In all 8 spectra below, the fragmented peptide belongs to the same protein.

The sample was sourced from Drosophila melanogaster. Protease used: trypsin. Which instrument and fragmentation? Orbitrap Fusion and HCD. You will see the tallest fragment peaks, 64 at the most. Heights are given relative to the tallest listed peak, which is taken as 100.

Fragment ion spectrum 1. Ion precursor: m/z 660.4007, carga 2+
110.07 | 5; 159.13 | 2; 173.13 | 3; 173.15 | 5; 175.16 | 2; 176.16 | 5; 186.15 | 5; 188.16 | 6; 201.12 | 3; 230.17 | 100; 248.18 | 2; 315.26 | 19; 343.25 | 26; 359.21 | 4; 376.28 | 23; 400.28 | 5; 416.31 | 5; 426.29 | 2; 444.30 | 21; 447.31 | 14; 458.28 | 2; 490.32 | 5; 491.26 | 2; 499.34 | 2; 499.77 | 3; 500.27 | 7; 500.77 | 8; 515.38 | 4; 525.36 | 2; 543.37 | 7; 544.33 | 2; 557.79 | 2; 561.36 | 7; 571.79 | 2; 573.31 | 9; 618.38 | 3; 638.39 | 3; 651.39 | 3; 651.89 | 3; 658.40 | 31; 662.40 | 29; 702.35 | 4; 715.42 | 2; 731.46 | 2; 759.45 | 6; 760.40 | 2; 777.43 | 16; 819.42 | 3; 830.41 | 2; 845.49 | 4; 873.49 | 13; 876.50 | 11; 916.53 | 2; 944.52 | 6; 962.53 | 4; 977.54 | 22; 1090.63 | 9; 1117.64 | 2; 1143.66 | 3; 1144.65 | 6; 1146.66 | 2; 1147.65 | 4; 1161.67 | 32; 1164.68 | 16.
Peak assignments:
y1 +K[+229.1629]	376.28
y2 +A	447.31
y3 +N	561.36
y4 +T	662.40
y5 +D	777.43
y6 +V	876.50
y7 +T	977.54
b1 +[+229.1629]-L	343.25
b2 +T	444.30
b3 +V	543.37
b4 +D	658.40
b5 +T	759.45
b6 +N	873.49
b7 +A	944.52
y3-17	544.33
y5-17	760.40
b2-18	426.29
b3-18	525.36
a1	315.26
a2	416.31
a3	515.38
a6	845.49
a7	916.53
precursor-18(2+)	651.39
precursor-17(2+)	651.89
internal-TV-28	173.13
internal-TV	201.12
cleaved tag	230.17
Proposed peptide: [+229.1629]-LTVDTNAK[+229.1629]
Estimated probability: 0.99

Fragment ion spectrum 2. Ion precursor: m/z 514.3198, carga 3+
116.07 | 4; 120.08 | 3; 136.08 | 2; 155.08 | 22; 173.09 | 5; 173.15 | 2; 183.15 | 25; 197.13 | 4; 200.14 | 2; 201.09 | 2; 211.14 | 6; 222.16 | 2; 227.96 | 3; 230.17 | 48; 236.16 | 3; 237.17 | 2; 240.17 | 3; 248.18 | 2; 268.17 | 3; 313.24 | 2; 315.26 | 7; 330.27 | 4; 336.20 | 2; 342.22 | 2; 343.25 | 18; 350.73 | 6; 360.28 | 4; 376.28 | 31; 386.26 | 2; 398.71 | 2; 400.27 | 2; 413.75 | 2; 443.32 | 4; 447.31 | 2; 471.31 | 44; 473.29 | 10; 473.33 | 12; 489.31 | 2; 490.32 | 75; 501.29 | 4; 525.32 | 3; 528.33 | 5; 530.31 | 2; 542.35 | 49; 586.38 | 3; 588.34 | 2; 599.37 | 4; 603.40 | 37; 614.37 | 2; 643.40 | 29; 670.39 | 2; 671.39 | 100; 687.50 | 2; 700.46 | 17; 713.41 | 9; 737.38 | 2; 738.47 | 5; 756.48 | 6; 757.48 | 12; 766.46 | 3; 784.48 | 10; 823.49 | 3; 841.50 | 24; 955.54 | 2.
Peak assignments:
y1 +K[+229.1629]	376.28
y2 +N	490.32
y3 +L	603.40
y4 +P	700.46
y4(2+)	350.73
y5 +G	757.48
b1 +[+229.1629]-L	343.25
b2 +Q	471.31
b3 +A	542.35
b4 +E	671.39
b5 +I	784.48
b6 +G	841.50
y2-17	473.29
y3-17	586.38
y4-17(2+)	342.22
b3-17	525.32
b5-18	766.46
b6-18	823.49
a1	315.26
a2	443.32
a4	643.40
a5	756.48
internal-GP	155.08
internal-AE-28	173.09
internal-PL-28	183.15
internal-AE	201.09
internal-PL	211.14
internal-IGP	268.17
cleaved tag	230.17
Proposed peptide: [+229.1629]-LQAEIGPLNK[+229.1629]
Estimated probability: 0.99

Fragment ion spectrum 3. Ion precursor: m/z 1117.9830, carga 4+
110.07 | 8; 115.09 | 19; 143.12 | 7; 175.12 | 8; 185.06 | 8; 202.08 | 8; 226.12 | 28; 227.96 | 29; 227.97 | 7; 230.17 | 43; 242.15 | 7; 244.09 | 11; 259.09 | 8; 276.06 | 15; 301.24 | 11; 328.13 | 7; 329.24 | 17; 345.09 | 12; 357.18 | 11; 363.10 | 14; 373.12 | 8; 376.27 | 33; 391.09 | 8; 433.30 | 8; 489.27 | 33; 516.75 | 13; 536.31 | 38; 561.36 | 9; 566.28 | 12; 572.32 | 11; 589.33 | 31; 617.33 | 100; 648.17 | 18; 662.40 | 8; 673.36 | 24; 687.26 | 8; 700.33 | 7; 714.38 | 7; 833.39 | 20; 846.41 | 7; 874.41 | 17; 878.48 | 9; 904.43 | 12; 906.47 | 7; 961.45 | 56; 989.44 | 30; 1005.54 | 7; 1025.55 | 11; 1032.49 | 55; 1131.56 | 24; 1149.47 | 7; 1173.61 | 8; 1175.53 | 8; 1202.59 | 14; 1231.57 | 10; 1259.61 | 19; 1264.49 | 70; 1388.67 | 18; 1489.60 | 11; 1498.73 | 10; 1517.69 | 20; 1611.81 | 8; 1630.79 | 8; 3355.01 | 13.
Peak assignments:
y1 +K[+229.1629]	376.27
y2 +C[+57.0215]	536.31
y3 +H	673.36
y4 +C[+57.0215]	833.39
y5 +A	904.43
y6 +G	961.45
y7 +A	1032.49
y7(2+)	516.75
y8 +V	1131.56
y8(2+)	566.28
y9 +A	1202.59
y10 +G	1259.61
y11 +E	1388.67
y12 +E	1517.69
y13 +L	1630.79
y20(2+)	1231.57
b1 +[+229.1629]-V	329.24
b2 +C[+57.0215]	489.27
b3 +Q	617.33
b4 +P	714.38
b5 +C[+57.0215]	874.41
b6 +D	989.44
b7 +C[+57.0215]	1149.47
b8 +D	1264.49
b10 +PQ	1489.60
a1	301.24
a3	589.33
a5	846.41
internal-QP	226.12
internal-AVA	242.15
internal-NE	244.09
internal-EE	259.09
internal-C[+57.0215]D	276.06
internal-C[+57.0215]DS-18	345.09
internal-LNE	357.18
internal-C[+57.0215]DS	363.10
internal-PC[+57.0215]D	373.12
internal-DC[+57.0215]D	391.09
internal-PC[+57.0215]DC[+57.0215]D	648.17
imm H	110.07
cleaved tag	230.17
Proposed peptide: [+229.1629]-VC[+57.0215]QPC[+57.0215]DC[+57.0215]DPQGSSDDGIC[+57.0215]DSLNELEEGAVAGAC[+57.0215]HC[+57.0215]K[+229.1629]
Estimated probability: 0.99

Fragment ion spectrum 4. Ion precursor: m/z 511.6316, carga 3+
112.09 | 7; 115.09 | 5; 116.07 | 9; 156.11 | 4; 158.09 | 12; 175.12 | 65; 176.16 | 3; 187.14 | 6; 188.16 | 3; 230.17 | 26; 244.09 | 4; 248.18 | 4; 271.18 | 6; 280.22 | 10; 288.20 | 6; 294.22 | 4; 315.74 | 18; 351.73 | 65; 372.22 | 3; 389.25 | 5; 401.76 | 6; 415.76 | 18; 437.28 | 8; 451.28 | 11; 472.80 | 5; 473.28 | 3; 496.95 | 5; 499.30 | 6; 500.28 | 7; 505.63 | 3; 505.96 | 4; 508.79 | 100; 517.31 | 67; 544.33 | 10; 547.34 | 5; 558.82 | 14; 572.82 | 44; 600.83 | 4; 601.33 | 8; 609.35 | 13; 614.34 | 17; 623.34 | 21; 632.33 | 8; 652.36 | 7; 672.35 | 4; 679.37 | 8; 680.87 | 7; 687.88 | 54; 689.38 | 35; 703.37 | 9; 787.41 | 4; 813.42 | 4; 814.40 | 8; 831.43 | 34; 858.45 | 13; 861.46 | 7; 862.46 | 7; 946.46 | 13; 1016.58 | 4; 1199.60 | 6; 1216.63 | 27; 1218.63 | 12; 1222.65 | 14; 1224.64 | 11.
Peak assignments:
y1 +R	175.12
y2 +I	288.20
y3 +T	389.25
y4 +Q	517.31
y5 +D	632.33
y6 +A	703.37
y7 +Q	831.43
y8 +D	946.46
b1(2+) +[+229.1629]-K[+229.1629]	294.22
b2(2+) +D	351.73
b3(2+) +Q	415.76
b4(2+) +A	451.28
b5 +D	1016.58
b5(2+)	508.79
b6(2+) +Q	572.82
b7(2+) +T	623.34
y1-17	158.09
y2-17	271.18
y3-17	372.22
y4-18	499.30
y4-17	500.28
y7-18	813.42
y7-17	814.40
b7-18(2+)	614.34
precursor-18(3+)	505.63
precursor-17(3+)	505.96
internal-DQ	244.09
imm R-17	112.09
cleaved tag	230.17
Proposed peptide: [+229.1629]-K[+229.1629]DQADQTIR
Estimated probability: 0.99

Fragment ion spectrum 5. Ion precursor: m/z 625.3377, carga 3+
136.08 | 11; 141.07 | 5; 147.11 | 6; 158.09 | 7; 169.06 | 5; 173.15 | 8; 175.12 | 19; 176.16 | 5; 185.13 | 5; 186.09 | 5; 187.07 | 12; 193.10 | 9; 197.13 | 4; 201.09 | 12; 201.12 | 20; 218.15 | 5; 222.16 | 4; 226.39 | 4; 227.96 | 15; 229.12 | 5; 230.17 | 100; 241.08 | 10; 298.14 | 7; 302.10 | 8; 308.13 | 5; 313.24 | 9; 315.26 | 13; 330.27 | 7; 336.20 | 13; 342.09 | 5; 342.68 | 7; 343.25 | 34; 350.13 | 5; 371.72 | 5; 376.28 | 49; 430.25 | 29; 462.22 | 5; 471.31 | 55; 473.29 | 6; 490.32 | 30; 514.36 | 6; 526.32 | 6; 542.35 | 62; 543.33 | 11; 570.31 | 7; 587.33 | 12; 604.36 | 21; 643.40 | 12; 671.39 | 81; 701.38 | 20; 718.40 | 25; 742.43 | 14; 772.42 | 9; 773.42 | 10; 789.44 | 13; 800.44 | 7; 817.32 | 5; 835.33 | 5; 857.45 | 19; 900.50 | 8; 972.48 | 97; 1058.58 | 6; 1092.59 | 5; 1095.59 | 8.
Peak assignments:
y1 +K[+229.1629]	376.28
y2 +N	490.32
y3 +N	604.36
y4 +N	718.40
y5 +A	789.44
b1 +[+229.1629]-I	343.25
b2 +Q	471.31
b3 +A	542.35
b4 +E	671.39
b5 +A	742.43
b6 +D	857.45
b7 +D	972.48
y2-17	473.29
y3-17	587.33
y4-17	701.38
y5-17	772.42
a1	315.26
a3	514.36
a4	643.40
internal-AN-28	158.09
internal-LA	185.13
internal-AN	186.09
internal-AD	187.07
internal-AE	201.09
internal-DL-28	201.12
internal-DL	229.12
internal-ADD	302.10
cleaved tag	230.17
Proposed peptide: [+229.1629]-IQAEADDLANNNK[+229.1629]
Estimated probability: 0.99

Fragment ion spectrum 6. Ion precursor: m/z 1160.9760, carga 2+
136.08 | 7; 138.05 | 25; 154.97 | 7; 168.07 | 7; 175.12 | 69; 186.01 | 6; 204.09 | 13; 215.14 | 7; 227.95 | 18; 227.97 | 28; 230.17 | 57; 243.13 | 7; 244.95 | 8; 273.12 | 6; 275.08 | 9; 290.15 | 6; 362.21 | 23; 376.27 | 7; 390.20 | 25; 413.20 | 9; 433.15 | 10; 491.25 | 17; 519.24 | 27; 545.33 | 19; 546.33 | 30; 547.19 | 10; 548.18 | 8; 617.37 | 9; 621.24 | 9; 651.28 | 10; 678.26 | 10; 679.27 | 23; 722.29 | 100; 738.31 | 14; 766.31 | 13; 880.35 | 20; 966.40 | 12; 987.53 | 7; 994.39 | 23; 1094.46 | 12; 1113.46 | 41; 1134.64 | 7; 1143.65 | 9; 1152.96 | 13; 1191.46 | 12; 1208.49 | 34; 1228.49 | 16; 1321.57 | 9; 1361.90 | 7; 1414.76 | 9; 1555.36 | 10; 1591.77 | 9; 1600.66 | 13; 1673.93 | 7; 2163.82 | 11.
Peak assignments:
y1 +R	175.12
y2 +D	290.15
y5 +GNC[+57.0215]	621.24
y6 +T	722.29
y9 +LYD	1113.46
y10 +D	1228.49
b1 +[+229.1629]-C[+57.0215]	390.20
b2 +E	519.24
b3 +C[+57.0215]	679.27
b4 +S	766.31
b5 +N	880.35
b6 +N	994.39
b8 +VD	1208.49
b9 +L	1321.57
y2-17	273.12
y3-17	433.15
y4-17	547.19
b8-17	1191.46
a1	362.21
a2	491.25
a3	651.28
a4	738.31
a6	966.40
internal-NC[+57.0215]	275.08
imm Y	136.08
cleaved tag	230.17
Proposed peptide: [+229.1629]-C[+57.0215]EC[+57.0215]SNNVDLYDTGNC[+57.0215]DR
Estimated probability: 0.99

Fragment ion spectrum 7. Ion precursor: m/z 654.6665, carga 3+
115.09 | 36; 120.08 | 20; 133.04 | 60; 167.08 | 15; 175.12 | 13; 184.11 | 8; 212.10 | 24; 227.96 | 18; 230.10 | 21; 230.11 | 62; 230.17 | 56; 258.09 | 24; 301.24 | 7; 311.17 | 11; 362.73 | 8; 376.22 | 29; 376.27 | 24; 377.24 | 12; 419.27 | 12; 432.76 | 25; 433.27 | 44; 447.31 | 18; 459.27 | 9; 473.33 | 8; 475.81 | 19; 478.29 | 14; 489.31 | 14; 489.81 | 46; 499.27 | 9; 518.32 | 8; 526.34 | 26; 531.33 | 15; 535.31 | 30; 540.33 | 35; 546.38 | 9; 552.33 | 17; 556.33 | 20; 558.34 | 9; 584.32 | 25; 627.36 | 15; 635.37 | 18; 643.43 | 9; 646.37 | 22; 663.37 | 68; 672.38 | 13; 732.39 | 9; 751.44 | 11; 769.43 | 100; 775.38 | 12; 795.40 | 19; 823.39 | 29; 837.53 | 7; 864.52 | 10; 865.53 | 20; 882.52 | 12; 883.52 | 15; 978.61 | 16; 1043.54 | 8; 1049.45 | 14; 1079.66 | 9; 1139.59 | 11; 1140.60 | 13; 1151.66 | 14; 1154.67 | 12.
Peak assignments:
y1 +R	175.12
y4 +QGV	459.27
y5 +V	558.34
y6 +N	672.38
y7 +P	769.43
y8 +L	882.52
y10 +PC[+57.0215]	1139.59
b1 +[+229.1629]-F	377.24
b2 +T	478.29
b3 +G	535.31
b4 +Q	663.37
b5 +C[+57.0215]	823.39
a4	635.37
a5	795.40
internal-PNV	311.17
imm F	120.08
imm C(cam)	133.04
cleaved tag	230.17
y10 isotope	1140.60
Proposed peptide: [+229.1629]-FTGQC[+57.0215]PC[+57.0215]LPNVQGVR
Estimated probability: 0.99

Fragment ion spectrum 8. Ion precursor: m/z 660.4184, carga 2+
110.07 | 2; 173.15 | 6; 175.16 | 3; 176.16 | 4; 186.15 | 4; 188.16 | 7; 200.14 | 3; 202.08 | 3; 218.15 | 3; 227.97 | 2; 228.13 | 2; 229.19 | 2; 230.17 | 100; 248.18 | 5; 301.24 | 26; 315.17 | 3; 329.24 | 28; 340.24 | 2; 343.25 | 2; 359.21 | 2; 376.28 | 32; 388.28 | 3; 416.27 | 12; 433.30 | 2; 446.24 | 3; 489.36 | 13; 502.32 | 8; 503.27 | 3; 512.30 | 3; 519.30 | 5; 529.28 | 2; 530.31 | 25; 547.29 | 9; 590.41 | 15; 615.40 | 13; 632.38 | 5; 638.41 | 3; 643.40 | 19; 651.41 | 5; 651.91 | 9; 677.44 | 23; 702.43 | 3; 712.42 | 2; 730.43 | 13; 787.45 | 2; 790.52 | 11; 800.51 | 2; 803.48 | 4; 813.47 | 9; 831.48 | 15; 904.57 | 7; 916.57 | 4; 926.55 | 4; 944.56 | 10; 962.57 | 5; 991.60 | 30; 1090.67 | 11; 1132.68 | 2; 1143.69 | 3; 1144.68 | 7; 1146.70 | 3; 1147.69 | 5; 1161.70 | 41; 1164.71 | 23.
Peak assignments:
y1 +K[+229.1629]	376.28
y2 +L	489.36
y3 +T	590.41
y4 +S	677.44
y5 +L	790.52
y6 +N	904.57
y7 +S	991.60
b1 +[+229.1629]-V	329.24
b2 +S	416.27
b3 +N	530.31
b4 +L	643.40
b5 +S	730.43
b6 +T	831.48
b7 +L	944.56
b3-18	512.30
b5-18	712.42
b6-18	813.47
b7-18	926.55
a1	301.24
a2	388.28
a3	502.32
a4	615.40
a5	702.43
a6	803.48
a7	916.57
precursor-18(2+)	651.41
precursor-17(2+)	651.91
internal-NL-28	200.14
internal-SN	202.08
internal-NL	228.13
internal-SNL	315.17
cleaved tag	230.17
Proposed peptide: [+229.1629]-VSNLSTLK[+229.1629]
Estimated probability: 0.99

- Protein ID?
  Laminin subunit beta-1 (LanB1, P11046).